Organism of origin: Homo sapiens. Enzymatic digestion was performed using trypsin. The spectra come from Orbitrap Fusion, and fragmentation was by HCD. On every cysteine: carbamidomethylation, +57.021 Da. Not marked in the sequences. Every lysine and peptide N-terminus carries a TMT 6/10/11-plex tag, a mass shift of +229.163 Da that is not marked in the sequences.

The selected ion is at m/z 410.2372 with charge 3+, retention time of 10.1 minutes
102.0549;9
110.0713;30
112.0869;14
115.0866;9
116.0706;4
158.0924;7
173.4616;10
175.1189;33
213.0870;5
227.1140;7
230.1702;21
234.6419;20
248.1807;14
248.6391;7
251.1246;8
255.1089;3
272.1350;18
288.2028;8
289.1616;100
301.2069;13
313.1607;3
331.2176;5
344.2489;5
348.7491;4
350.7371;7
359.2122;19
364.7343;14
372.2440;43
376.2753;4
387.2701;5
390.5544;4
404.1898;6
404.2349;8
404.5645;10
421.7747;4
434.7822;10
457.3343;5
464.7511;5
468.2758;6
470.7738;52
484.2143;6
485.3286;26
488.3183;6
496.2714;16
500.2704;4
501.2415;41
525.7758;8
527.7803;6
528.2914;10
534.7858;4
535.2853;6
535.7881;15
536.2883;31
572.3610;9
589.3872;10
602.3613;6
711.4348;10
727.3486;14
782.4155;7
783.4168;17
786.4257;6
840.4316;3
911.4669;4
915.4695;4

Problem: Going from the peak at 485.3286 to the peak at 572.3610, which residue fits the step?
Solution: The difference is 87.0324, which corresponds to serine (S), residue mass 87.0320.

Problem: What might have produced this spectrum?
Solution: AALSRPDNR [99%]

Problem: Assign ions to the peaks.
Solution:
- imm(R-NH3), 112.09
- y1-NH3, 158.09
- y1, 175.12
- int(PD), 213.09
- cleaved tag, 230.17
- y4(2+), 251.12
- y2-NH3, 272.14
- y2, 289.16
- b1, 301.21
- a2, 344.25
- b5(2+), 364.73
- b2, 372.24
- y3, 404.19
- precursor-H2O(3+), 404.23
- precursor-NH3(3+), 404.56
- a3, 457.33
- y8(2+), 464.75
- b7(2+), 470.77
- y4-NH3, 484.21
- b3, 485.33
- y4, 501.24
- b4, 572.36
- b5-NH3, 711.43
- y6-NH3, 727.35
- y7-NH3, 840.43
- y8-NH3, 911.47

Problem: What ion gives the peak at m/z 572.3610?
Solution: mz=572.3610; ion=b4; description=the first 4 residues (AALS), charge 1+